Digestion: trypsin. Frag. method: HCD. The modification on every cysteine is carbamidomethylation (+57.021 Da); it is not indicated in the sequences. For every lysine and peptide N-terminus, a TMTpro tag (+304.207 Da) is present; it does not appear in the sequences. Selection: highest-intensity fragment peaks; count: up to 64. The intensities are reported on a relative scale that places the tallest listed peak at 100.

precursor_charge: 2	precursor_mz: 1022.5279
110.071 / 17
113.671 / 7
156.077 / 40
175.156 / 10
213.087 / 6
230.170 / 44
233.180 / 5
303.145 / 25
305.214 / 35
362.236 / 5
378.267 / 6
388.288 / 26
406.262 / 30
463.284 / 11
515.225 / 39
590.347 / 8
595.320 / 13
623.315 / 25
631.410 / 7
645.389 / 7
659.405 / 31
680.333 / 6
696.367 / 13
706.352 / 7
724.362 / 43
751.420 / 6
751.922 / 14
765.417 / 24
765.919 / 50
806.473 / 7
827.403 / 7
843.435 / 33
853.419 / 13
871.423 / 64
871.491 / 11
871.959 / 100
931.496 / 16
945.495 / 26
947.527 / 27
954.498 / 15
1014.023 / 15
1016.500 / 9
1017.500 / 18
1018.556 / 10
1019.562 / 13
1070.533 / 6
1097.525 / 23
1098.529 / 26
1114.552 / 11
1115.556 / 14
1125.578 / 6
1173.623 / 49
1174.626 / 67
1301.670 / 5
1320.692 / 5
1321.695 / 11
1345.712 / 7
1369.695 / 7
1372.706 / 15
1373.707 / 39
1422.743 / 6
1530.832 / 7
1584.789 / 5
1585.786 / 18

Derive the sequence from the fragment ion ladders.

Neutral mass 2043.041 Da (precursor m/z 1022.5279, 2+).

The y ladder begins at 19.018 (water plus a proton) and is read from the C-terminus:
y1 156.077: +137.059 = H
y2 303.145: +147.068 = F
y4 515.225: +212.080 = a gap (could be D + P, in either order)
y5 947.527: +432.302 = K(+304.21)
y7 1173.623: +226.096 = a gap (could be E + P, in either order)
y8 1320.692: +147.069 = F
From the final y ion to the whole peptide (MH+): 723.36 = an unread stretch

b series, read from the N-terminus, beginning at a proton (1.007):
b1 406.262: +405.255 = T with the terminal +304.21
b2 463.284: +57.022 = G
b3 623.315: +160.031 = C(+57.02)
b4 724.362: +101.047 = T
b5 871.423: +147.061 = F
b7 1097.525: +226.102 = a gap (could be E + P, in either order)

From these steps alone: TGCTF<gap 226.102>K<gap 212.080>FH.

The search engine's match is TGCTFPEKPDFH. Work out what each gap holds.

The gap of 226.102 is PE, calculated 226.095.
The gap of 212.080 is PD, calculated 212.080.
The whole peptide comes to 2043.038 Da, against 2043.041 measured.

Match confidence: confident
Peak identities: 110.07 = immonium H, 156.08 = y1, 303.15 = y2, 305.21 = cleaved tag, 378.27 = a1, 406.26 = b1, 463.28 = b2, 515.23 = y4, 595.32 = a3, 623.32 = b3, 645.39 = internal KPD, 659.41 = internal PEK, 696.37 = a4, 706.35 = b4-H2O, 724.36 = b4, 765.42 = b8++, 806.47 = internal FPEK, 843.44 = a5, 853.42 = b5-H2O, 871.42 = b5, 947.53 = y5, 1018.56 = internal PEKPDF, 1097.53 = b7, 1098.53 = b7 iso1, 1173.62 = y7, 1174.63 = y7 iso1, 1320.69 = y8